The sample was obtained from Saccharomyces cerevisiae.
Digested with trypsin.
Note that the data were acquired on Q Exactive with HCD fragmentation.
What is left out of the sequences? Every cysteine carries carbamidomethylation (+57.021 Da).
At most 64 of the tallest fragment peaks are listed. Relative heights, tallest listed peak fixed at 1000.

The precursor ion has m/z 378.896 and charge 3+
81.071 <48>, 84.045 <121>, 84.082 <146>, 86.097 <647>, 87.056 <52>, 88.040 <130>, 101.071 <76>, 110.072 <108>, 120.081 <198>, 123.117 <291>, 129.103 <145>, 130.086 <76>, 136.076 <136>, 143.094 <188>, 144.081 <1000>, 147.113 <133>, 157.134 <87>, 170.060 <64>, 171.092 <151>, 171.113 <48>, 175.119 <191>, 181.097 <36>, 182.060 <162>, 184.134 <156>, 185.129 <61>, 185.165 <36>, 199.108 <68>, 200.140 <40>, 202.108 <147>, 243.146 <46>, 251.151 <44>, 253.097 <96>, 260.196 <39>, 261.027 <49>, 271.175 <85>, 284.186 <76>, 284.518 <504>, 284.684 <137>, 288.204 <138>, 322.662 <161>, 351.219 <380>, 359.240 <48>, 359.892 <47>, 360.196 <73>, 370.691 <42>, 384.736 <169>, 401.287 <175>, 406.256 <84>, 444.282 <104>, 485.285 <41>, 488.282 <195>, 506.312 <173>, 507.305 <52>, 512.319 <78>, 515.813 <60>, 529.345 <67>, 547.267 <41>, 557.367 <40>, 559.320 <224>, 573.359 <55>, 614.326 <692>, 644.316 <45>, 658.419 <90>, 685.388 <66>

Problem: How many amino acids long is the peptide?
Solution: Its length is 9 residues.

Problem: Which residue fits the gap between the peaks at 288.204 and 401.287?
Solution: The gap comes to 113.083. The residue that fits is leucine or isoleucine (L/I), residue mass 113.084.

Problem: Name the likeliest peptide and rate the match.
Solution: NIHQLQIIR
Confidence: very strong

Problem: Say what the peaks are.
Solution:
| m/z | ion |
|---|---|
| 175.12 | y1 |
| 288.20 | y2 |
| 401.29 | y3 |
| 529.35 | y4 |
| 271.18 | y2-17 |
| 512.32 | y4-17 |
| 87.06 | a1 |
| 200.14 | a2 |
| 84.05 | Imm-Q-17 |
| 86.10 | Imm-L/I |
| 101.07 | Imm-Q |
| 110.07 | Imm-H |